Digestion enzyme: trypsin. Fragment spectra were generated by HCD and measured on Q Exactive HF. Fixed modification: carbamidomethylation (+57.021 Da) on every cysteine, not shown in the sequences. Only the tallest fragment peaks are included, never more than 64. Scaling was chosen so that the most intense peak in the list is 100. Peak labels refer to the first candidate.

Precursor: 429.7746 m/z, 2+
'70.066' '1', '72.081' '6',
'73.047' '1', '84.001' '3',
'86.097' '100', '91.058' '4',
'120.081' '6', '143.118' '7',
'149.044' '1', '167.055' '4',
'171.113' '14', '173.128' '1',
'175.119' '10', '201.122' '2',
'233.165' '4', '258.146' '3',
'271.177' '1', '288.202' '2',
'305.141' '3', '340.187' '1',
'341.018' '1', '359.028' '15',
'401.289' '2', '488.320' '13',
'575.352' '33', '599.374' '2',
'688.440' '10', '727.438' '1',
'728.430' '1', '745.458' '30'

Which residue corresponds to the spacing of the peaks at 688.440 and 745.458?
Delta = 57.018; match: glycine (G) (residue mass 57.021).

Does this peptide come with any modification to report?
No.

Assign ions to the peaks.
175.12: y1 +R, 288.20: y2 +I, 401.29: y3 +L, 488.32: y4 +S, 575.35: y5 +S, 688.44: y6 +L, 745.46: y7 +G, 171.11: b2 +LG, 271.18: y2-NH3, 728.43: y7-NH3, 143.12: a2, 173.13: internal LS-CO, 201.12: internal LS, 258.15: internal GLS, 86.10: imm. L/I

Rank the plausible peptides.
1) LGLSSLIR (fairly confident)

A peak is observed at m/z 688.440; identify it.
m/z 688.440: y6, the last 6 residues (LSSLIR), charge 1+.

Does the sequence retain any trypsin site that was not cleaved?
None present.